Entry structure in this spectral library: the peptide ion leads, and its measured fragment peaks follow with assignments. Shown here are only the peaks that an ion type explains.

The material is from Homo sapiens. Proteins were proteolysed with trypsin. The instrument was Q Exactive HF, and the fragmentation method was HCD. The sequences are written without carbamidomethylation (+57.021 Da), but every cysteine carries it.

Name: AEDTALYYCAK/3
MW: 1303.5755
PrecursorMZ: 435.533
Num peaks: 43
129.102 12 y1-H2O
130.086 5 y1-NH3
133.043 5 immonium C(cam)
136.076 100 immonium Y
147.113 10 y1
157.133 3 internal AL-CO
173.092 14 a2
185.128 3 internal AL
189.086 2 internal DT-CO
199.071 9 internal DT-H2O
200.139 3 y2-H2O
201.087 12 b2
201.123 2 y2-NH3
204.080 5 internal CA-CO
217.082 7 internal DT
218.150 16 y2
227.066 2 internal ED-H2O
232.075 4 internal CA
245.077 3 internal ED
268.166 2 internal TAL-H2O
286.176 2 internal TAL
288.119 5 a3
298.103 2 b3-H2O
299.139 10 internal YY-CO
316.114 8 b3
324.101 8 internal YC
327.134 6 internal YY
328.112 6 internal EDT-H2O
346.125 2 internal EDT
360.169 2 y3-H2O
361.154 3 y3-NH3
378.180 29 y3
395.141 3 internal YCA
399.150 12 b4-H2O
417.162 7 b4
460.203 2 a5
470.189 6 b5-H2O
487.164 7 internal YYC
488.201 8 b5
541.243 39 y4
601.284 3 b6
704.307 29 y5
817.391 4 y6
Assignment confidence: very high, 99%

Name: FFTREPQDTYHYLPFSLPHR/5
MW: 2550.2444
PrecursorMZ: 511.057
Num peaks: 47
120.081 92 immonium F
136.076 11 immonium Y
156.593 1 y2(2+)
158.094 2 y1-NH3
175.119 24 y1
205.119 25 y3(2+)
207.124 1 internal PH-CO
217.133 6 internal PF-CO
235.120 7 internal PH
245.128 3 internal PF
261.661 1 y4(2+)
267.149 25 a2
273.134 2 internal YH-CO
294.168 2 y2-H2O
295.146 6 b2
301.129 3 internal YH
312.178 13 y2
314.150 12 internal PFS-H2O
332.160 5 internal PFS
387.200 1 internal TRE
391.220 3 y3-H2O
392.204 5 y3-NH3
409.230 100 y3
414.212 2 internal HYL
427.236 6 y7(2+)
474.888 1 b11(3+)
522.315 7 y4
529.241 3 b12(3+)
534.268 1 internal FTRE
566.938 1 b13(3+)
609.346 21 y5
681.340 2 b5
702.830 20 b11-H2O(2+)
711.824 11 b11(2+)
756.414 6 y6
784.355 2 b12-H2O(2+)
793.351 14 b12(2+)
840.897 2 b13-H2O(2+)
841.391 3 b13-NH3(2+)
849.898 14 b13(2+)
853.470 6 y7
898.426 2 b14(2+)
966.553 1 y8
971.960 1 b15(2+)
1021.479 1 b8
1122.530 1 b9
1285.589 4 b10
Assignment confidence: very high, 99%

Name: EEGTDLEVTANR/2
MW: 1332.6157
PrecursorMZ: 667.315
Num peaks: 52
131.082 15 internal GT-CO
141.066 10 internal GT-H2O
158.093 3 y1-NH3
159.077 8 internal GT
169.061 2 internal EG-H2O
173.092 2 internal TA
175.119 18 y1
183.113 2 internal VT-H2O
187.071 3 internal EG
199.072 5 internal TD-H2O
201.123 8 internal VT
215.139 2 internal LE-CO
217.082 5 internal TD
229.118 5 internal DL
231.098 39 a2
241.082 41 b2-H2O
243.135 7 internal LE
256.093 21 internal GTD-H2O
259.093 16 b2
272.136 8 y2-NH3
274.103 11 internal GTD
288.119 2 a3
289.162 11 y2
298.104 11 b3-H2O
312.156 3 internal TDL-H2O
316.114 4 b3
330.166 2 internal TDL
343.173 4 y3-NH3
358.163 6 internal DLE
360.199 23 y3
387.187 3 internal GTDL
399.151 16 b4-H2O
403.144 2 internal EGTD
444.221 7 y4-NH3
461.247 76 y4
514.178 28 b5-H2O
542.305 2 y5-H2O
543.293 4 y5-NH3
560.316 85 y5
627.261 7 b6-H2O
671.350 11 y6-H2O
689.358 100 y6
756.303 3 b7-H2O
784.431 2 y7-H2O
785.419 3 y7-NH3
802.443 59 y7
899.458 4 y8-H2O
900.443 4 y8-NH3
917.469 56 y8
1018.518 14 y9
1057.524 4 y10-H2O
1075.539 58 y10
Assignment confidence: very high, 99%